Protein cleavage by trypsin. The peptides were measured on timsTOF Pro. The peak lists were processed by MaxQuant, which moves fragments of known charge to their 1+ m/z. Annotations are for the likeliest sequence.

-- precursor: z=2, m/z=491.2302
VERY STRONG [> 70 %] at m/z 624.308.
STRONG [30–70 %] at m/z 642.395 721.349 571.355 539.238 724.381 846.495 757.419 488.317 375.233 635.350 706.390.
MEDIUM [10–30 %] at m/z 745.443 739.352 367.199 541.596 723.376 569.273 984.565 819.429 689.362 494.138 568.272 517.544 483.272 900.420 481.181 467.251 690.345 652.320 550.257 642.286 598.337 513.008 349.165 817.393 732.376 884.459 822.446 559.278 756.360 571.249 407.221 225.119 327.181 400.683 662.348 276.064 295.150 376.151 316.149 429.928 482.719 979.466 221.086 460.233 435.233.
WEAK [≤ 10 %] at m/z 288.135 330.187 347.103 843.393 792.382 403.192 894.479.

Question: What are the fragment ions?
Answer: y3 +SIR at 375.233 | y4 +I at 488.317 | y5 +M[Oxidation] at 635.350 | y6 +A at 706.390 | b2 +C[Carbamidomethyl]D at 276.064 | b3 +A at 347.103 | b4 +M[Oxidation] at 494.138 | y5-CH4SO at 571.355 | y6-CH4SO at 642.395 | y6-NH3 at 689.362 | y7-CH4SO at 757.419 | prec-NH3^2+ at 482.719

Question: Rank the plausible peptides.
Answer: C[Carbamidomethyl]DAM[Oxidation]ISIR
Estimated confidence: 0.98
Competing matches: -

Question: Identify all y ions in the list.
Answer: y3, y4, y5 and y6.

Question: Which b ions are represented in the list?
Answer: b2, b3 and b4.

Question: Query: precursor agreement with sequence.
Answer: m/z calculated: 491.2282. Resulting error: +4.0 ppm.